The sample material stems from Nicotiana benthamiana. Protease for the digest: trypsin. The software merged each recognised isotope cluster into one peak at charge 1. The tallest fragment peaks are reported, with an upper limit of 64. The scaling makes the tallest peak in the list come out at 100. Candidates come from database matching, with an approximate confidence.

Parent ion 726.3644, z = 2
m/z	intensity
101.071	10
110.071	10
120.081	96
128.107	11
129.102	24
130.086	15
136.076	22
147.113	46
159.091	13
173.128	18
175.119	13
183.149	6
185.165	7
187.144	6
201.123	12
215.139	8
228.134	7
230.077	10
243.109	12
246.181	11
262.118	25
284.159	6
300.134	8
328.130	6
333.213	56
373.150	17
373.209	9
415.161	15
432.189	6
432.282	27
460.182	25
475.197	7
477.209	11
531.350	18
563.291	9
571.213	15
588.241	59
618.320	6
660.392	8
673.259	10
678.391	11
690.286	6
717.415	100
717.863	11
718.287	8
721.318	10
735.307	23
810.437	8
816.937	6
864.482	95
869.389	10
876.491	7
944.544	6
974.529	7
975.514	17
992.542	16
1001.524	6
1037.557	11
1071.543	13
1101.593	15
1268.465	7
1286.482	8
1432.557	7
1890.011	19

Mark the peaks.
147.113  y1 +K
246.181  y2 +V
333.213  y3 +S
432.282  y4 +V
531.350  y5 +V
660.392  y6 +E
717.415  y7 +G
864.482  y8 +F
992.542  y9 +Q
460.182  b4
588.241  b5 +Q
735.307  b6 +F
129.102  y1-H2O
130.086  y1-NH3
974.529  y9-H2O
975.514  y9-NH3
618.320  y11-H2O²⁺
328.130  b3-H2O
571.213  b5-NH3
718.287  b6-NH3
432.189  a4
243.109  internal-NQ
262.118  internal-FN
477.209  internal-SFNQ
101.071  imm. Q
120.081  imm. F

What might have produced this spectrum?
[-17.0265]-QSFNQFGEVVSVK (99%)

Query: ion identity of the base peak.
Peak m/z 717.415 -> y7: the last 7 residues (GEVVSVK), charge 1+.

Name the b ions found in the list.
b4, b5 and b6.

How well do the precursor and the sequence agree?
Theoretical m/z 726.3619; mass error +3.4 ppm.